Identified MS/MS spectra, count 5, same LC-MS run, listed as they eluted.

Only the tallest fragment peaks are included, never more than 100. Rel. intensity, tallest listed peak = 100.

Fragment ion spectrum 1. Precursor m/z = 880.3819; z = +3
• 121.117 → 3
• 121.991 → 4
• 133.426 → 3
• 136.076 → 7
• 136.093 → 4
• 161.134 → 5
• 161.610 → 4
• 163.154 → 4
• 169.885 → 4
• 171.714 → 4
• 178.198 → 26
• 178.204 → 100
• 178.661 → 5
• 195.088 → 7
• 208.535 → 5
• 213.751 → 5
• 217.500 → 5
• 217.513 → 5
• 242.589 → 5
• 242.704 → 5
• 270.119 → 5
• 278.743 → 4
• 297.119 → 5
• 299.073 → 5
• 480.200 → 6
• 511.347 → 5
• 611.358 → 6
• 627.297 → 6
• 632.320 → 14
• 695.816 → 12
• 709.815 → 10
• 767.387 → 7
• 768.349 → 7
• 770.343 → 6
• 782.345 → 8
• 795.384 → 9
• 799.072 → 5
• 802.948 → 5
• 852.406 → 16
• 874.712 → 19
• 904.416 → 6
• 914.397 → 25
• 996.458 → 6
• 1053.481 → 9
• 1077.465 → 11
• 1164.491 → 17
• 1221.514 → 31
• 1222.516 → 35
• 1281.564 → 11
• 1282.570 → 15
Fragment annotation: y_8 = 770.343, y_10 +GS = 914.397, y_11 +Y = 1077.465, y_12 +S = 1164.491, y_13 +G = 1221.514, b_6 = 632.320, b_7 +Y = 795.384, b_8 +G = 852.406, b_10 +SG = 996.458, b_11 +G = 1053.481, b_15 = 1281.564, b_16(2+) +H = 709.815, a_7 = 767.387, p-NH3(3+) = 874.712, imm Y = 136.076, y_13 M+1 = 1222.516, b_15 M+1 = 1282.570
Rank 1: [TMT6plex]-GSGGGSYGSGGGGGGHGSYGSGSSSGGYR (0.90)
Formula: C103[13C]4H156N35[15N]O43
Matched intensity: 46%
Bond coverage: 11 of 28
Protein match: Keratin, type II cytoskeletal 1 (KRT1, P04264)
Measured neutral mass: 2638.124 Da

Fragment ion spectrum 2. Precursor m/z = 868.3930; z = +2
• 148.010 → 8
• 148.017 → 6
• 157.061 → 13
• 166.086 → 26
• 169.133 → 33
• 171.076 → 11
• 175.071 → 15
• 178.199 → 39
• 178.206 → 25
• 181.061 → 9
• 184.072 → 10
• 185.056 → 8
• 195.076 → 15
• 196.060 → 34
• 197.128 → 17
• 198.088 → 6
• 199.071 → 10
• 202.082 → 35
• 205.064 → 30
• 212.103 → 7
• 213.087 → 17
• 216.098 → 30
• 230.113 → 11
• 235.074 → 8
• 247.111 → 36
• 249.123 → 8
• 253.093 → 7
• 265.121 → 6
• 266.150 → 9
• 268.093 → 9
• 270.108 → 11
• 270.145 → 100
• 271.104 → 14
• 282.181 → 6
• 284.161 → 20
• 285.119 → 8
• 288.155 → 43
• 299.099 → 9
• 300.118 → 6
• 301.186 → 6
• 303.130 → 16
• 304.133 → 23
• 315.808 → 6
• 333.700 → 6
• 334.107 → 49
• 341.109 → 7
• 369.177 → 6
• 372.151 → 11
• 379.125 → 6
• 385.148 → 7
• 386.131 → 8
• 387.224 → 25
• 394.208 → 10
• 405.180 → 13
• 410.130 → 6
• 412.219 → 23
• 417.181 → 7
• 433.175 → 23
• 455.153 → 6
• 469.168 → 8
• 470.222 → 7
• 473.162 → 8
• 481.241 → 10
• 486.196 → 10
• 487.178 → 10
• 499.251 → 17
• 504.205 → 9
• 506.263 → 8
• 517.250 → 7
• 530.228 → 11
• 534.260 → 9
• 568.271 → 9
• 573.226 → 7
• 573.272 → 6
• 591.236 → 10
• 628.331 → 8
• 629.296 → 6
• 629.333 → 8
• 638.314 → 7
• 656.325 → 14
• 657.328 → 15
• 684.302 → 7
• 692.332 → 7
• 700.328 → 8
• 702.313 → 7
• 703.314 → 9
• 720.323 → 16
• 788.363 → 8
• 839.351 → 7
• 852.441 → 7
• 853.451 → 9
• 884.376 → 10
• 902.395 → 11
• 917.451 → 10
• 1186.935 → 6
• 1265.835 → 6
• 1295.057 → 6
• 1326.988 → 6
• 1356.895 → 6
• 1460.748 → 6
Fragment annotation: y_2 +NP = 230.113, b_2 +SS = 175.071, b_3 +I = 288.155, b_4 +V = 387.224, b_5 +M[Oxidation] = 534.260, b_7 +GE = 720.323, y_2-H2O = 212.103, y_2-NH3 = 213.087, y_3-NH3 = 300.118, b_2-H2O = 157.061, b_3-H2O = 270.145, b_6-H2O = 573.272, b_7-CH4SO = 656.325, b_7-H2O = 702.313, b_9-CH4SO = 852.441, a_5 = 506.263, a_7 = 692.332, internal-PVS-H2O = 266.150, internal-PVS = 284.161, internal-SQS-H2O = 285.119, internal-SQS = 303.130, internal-VM[Oxidation]G = 304.133, internal-M[Oxidation]GE = 334.107, internal-PVSQ = 412.219, internal-VM[Oxidation]GE = 433.175, internal-PVSQS = 499.251
Rank 1: SSIVM[Oxidation]GEPVSQSSNSNP (0.85)
Formula: C69H114N20O30S
Matched intensity: 38%
Bond coverage: 6 of 16
Protein match: Polyribonucleotide nucleotidyltransferase 1, mitochondrial (Pnpt1, Q8K1R3)
Measured neutral mass: 1734.771 Da

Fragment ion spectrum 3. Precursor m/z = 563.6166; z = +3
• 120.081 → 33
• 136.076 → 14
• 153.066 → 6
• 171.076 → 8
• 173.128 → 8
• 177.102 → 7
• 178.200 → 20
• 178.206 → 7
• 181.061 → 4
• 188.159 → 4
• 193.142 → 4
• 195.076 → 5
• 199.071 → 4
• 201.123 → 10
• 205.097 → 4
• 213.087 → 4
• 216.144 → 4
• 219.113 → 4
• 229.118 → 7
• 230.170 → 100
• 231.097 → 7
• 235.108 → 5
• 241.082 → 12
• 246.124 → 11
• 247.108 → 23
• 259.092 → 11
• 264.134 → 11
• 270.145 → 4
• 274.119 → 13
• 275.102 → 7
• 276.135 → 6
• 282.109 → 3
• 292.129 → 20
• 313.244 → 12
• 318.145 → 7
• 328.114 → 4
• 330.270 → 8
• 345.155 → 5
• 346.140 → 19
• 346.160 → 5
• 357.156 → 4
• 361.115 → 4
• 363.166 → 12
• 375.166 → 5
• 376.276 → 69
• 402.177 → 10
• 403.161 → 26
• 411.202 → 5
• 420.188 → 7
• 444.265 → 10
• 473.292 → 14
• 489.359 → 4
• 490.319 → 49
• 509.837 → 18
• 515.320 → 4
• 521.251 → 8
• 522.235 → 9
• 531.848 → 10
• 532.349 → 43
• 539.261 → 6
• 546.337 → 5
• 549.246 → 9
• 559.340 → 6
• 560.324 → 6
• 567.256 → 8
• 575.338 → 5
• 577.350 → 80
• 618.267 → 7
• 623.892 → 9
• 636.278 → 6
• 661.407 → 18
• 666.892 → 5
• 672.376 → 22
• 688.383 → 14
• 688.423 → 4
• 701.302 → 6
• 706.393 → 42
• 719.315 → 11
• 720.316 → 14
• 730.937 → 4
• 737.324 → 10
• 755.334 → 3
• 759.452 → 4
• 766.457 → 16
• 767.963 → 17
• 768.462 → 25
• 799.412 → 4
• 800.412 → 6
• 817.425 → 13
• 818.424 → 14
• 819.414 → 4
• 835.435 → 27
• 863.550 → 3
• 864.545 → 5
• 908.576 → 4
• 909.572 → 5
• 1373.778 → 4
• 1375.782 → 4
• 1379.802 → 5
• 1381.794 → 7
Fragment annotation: y_1 +K[TMT6plex] = 376.276, y_2 +N = 490.319, y_3 +S = 577.350, y_4 +E = 706.393, y_5 +E = 835.435, b_2 +QY = 292.129, b_3 +A = 363.166, b_4 +G = 420.188, b_5 +F = 567.256, b_7 +ST = 755.334, y_2-NH3 = 473.292, y_3-H2O = 559.340, y_3-NH3 = 560.324, y_4-H2O = 688.383, y_5-H2O = 817.425, b_2-H2O = 274.119, b_2-NH3 = 275.102, b_3-H2O = 345.155, b_3-NH3 = 346.140, b_4-H2O = 402.177, b_4-NH3 = 403.161, b_5-H2O = 549.246, b_6-H2O = 636.278, b_7-H2O = 737.324, a_2 = 264.134, a_5 = 539.261, internal-TV-CO = 173.128, internal-GF-CO = 177.102, internal-TV = 201.123, internal-GF = 205.097, internal-VE = 229.118, internal-EE-CO = 231.097, internal-YA = 235.108, internal-EE-H2O = 241.082, internal-EE = 259.092, internal-AGF = 276.135, imm F = 120.081, imm Y = 136.076, cleaved tag = 230.170
Rank 1: QYAGFSTVEESNK[TMT6plex] (0.99)
Formula: C71[13C]4H114N17[15N]O26
Matched intensity: 58%
Bond coverage: 10 of 12
Protein match: Methylmalonyl-CoA mutase, mitochondrial (Mmut, P16332)
Measured neutral mass: 1687.828 Da

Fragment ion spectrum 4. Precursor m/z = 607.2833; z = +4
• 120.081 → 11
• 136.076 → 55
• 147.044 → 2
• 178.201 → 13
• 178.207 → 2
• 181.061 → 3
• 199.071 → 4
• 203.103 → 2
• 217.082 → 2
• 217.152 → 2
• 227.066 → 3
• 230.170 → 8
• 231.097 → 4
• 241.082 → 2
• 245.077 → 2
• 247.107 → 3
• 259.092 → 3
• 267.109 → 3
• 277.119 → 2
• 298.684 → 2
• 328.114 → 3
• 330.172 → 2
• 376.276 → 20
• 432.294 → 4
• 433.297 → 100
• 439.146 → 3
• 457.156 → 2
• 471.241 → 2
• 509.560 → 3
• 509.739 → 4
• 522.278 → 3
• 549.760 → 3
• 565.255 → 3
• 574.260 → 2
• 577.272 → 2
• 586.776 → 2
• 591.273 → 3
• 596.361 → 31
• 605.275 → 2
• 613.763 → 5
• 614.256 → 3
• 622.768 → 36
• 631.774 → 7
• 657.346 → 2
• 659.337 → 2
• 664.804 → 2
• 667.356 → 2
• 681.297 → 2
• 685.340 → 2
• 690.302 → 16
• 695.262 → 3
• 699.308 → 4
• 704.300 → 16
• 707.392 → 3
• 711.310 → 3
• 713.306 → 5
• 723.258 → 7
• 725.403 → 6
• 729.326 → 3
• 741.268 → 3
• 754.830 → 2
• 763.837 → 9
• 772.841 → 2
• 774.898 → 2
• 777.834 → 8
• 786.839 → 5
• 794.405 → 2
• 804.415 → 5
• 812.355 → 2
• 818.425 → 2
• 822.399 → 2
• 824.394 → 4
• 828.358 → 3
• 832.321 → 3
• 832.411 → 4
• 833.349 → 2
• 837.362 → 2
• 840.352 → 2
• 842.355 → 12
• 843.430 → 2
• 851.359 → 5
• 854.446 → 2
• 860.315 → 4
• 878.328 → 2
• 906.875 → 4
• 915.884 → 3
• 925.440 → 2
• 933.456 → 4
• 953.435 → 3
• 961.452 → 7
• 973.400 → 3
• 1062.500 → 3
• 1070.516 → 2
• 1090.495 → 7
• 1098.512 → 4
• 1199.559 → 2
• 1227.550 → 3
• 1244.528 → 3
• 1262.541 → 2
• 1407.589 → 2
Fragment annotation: y_1 +K[TMT6plex] = 376.276, y_2 +G = 433.297, y_2(2+) = 217.152, y_3 +Y = 596.361, y_3(2+) = 298.684, y_4 +E = 725.403, y_5 +E = 854.446, y_10(2+) = 774.898, y_11(2+) +H = 843.430, b_2 +ED = 245.077, b_6 = 741.268, b_7 +H = 878.328, b_9(2+) +LR = 574.260, b_10 +D = 1262.541, b_10(2+) = 631.774, b_11(2+) +Y = 713.306, b_12(2+) +F = 786.839, b_13(2+) +E = 851.359, b_14(2+) +E = 915.884, y_4-H2O = 707.392, b_2-H2O = 227.066, b_3-H2O = 328.114, b_4-H2O = 457.156, b_6-H2O = 723.258, b_7-H2O = 860.315, b_8-H2O = 973.400, b_9-H2O(2+) = 565.255, b_10-H2O = 1244.528, b_10-H2O(2+) = 622.768, b_11-H2O = 1407.589, b_11-H2O(2+) = 704.300, b_12-H2O(2+) = 777.834, b_13-H2O(2+) = 842.355, b_14-H2O(2+) = 906.875, a_2 = 217.082, internal-TE-CO = 203.103, internal-TE = 231.097, internal-EE-H2O = 241.082, internal-EE = 259.092, internal-EH = 267.109, internal-FE = 277.119, internal-HLRD = 522.278, imm F = 120.081, imm Y = 136.076, cleaved tag = 230.170
Rank 1: EDTEEHHLRDYFEEYGK[TMT6plex] (0.99)
Formula: C104[13C]4H153N26[15N]O37
Matched intensity: 69%
Bond coverage: 11 of 16
Protein match: Heterogeneous nuclear ribonucleoproteins A2/B1 (Hnrnpa2b1, O88569)
Measured neutral mass: 2425.104 Da

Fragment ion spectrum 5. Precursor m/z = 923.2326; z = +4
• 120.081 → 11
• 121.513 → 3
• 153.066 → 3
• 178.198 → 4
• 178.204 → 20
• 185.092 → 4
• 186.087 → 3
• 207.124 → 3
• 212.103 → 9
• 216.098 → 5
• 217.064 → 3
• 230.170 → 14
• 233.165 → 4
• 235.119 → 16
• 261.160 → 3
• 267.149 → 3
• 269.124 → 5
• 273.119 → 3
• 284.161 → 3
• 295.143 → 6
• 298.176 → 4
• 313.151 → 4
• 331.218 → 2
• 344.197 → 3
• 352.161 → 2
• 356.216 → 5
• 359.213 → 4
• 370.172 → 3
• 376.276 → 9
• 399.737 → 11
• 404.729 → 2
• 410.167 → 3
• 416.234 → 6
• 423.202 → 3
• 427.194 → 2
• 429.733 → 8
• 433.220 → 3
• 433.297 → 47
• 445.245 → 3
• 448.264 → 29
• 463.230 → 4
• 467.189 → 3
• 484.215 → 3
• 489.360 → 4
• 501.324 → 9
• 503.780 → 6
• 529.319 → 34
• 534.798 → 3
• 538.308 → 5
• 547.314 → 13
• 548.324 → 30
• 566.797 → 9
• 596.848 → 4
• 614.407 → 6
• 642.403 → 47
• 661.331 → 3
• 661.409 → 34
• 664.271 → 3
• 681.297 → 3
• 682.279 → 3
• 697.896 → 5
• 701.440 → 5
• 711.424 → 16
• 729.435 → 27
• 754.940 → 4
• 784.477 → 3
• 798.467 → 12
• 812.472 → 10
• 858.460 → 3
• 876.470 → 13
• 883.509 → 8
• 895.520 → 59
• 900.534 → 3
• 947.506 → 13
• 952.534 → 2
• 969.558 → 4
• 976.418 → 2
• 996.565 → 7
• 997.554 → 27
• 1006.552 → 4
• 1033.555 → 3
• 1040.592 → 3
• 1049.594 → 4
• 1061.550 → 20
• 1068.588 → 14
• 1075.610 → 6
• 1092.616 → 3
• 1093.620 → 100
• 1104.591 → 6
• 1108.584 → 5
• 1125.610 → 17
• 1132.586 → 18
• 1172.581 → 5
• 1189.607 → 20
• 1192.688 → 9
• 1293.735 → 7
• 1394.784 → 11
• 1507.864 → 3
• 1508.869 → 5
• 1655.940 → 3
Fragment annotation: y_1 +K[TMT6plex] = 376.276, y_2 +G = 433.297, y_3 +D = 548.324, y_4 +L = 661.409, y_5 +H = 798.467, y_5(2+) = 399.737, y_6 +P = 895.520, y_6(2+) = 448.264, y_7 +T = 996.565, y_8 +P = 1093.620, y_8(2+) = 547.314, y_9 +V = 1192.688, y_9(2+) = 596.848, y_10 +T = 1293.735, y_11 +T = 1394.784, y_11(2+) = 697.896, y_12 +I = 1507.864, b_1 +[TMT6plex]-E = 359.213, b_2 +G = 416.234, b_3 +L = 529.319, b_4 +L = 642.403, b_5 +S = 729.435, b_6 +M[Oxidation] = 876.470, b_7 +A = 947.506, b_8 +N = 1061.550, b_9 +A = 1132.586, b_10 +G = 1189.607, y_8-H2O = 1075.610, y_8-H2O(2+) = 538.308, b_5-H2O = 711.424, b_6-CH4SO = 812.472, b_6-H2O = 858.460, b_7-CH4SO = 883.509, b_8-CH4SO = 997.554, b_9-CH4SO = 1068.588, b_10-CH4SO = 1125.610, b_10-NH3 = 1172.581, a_1 = 331.218, a_3 = 501.324, a_4 = 614.407, a_5 = 701.440, a_8 = 1033.555, a_9 = 1104.591, internal-AN = 186.087, internal-PH-CO = 207.124, internal-PN = 212.103, internal-NT = 216.098, internal-FI-CO = 233.165, internal-PH = 235.119, internal-FI = 261.160, internal-FF-CO = 267.149, internal-GPN = 269.124, internal-TNG = 273.119, internal-FF = 295.143, internal-TVP = 298.176, internal-PNT = 313.151, internal-GPNT = 370.172, internal-QFF = 423.202, internal-PNTN = 427.194, internal-PTPH = 433.220, internal-PHLD = 463.230, internal-PNTNG = 484.215, internal-PTPHLD = 661.331, imm F = 120.081, cleaved tag = 230.170, y_12 M+1 = 1508.869
Rank 1: [TMT6plex]-EGLLSM[Oxidation]ANAGPNTNGSQFFITTVPTPHLDGK[TMT6plex] isolated at M+1 (0.95)
Formula: C157[13C]8H260N40[15N]2O51S
Matched intensity: 86%
Bond coverage: 22 of 30
Protein match: Peptidyl-prolyl cis-trans isomerase D (Ppid, Q9CR16)
Measured neutral mass: 3688.901 Da (M+1 peak)

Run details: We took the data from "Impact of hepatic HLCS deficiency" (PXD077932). Species of origin: Mus musculus. Liver lysed in 8 M urea/TEAB, digested with LysC and trypsin, TMT 10-plex labelled, basic pH reverse-phase fractionation into 24 fractions, each run 2 h on Easy nLC 1200 with Orbitrap Fusion Lumos, HCD MS2. Experimental condition: run type: fraction series; material: liver; genotype: Hlcs floxed; time: 24 h fasted; tmt mix: eGFP-injected control and iCre-injected Hlcs liver knockout; fraction: 9. The enzyme used for digestion was trypsin. The measurements used Orbitrap Fusion Lumos as the mass spectrometer and HCD for fragmentation.